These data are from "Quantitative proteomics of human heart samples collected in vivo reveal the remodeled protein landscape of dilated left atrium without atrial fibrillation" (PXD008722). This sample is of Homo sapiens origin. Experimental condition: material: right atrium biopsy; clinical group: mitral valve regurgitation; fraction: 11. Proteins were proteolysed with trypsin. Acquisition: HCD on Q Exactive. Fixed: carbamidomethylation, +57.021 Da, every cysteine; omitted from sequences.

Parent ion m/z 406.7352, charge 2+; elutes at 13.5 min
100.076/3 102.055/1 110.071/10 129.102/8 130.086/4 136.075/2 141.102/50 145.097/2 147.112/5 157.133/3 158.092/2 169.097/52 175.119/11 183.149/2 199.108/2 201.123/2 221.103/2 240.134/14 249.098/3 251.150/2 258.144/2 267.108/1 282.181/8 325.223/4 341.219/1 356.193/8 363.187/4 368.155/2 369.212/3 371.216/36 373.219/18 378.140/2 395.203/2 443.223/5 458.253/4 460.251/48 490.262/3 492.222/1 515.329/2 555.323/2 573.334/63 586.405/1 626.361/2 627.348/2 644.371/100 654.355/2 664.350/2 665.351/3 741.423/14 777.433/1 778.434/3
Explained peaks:
mz,ion
175.119,y1
373.219,y3
460.251,y4
573.334,y5
644.371,y6
741.423,y7
371.216,y7²⁺
169.097,b2
240.134,b3
158.092,y1-NH3
356.193,y3-NH3
443.223,y4-NH3
555.323,y5-H2O
626.361,y6-H2O
627.348,y6-NH3
141.102,a2
199.108,int PT
201.123,int LS
282.181,int PAL
369.212,int PALS
Putative IDs:
#1 APALSPTR (90%)
Elemental formula: C35H61N11O11
Monoisotopic mass: 811.4552 Da
Explained intensity: 83%
Neutral mass: 811.456 Da
Order taken from the database: P6-T7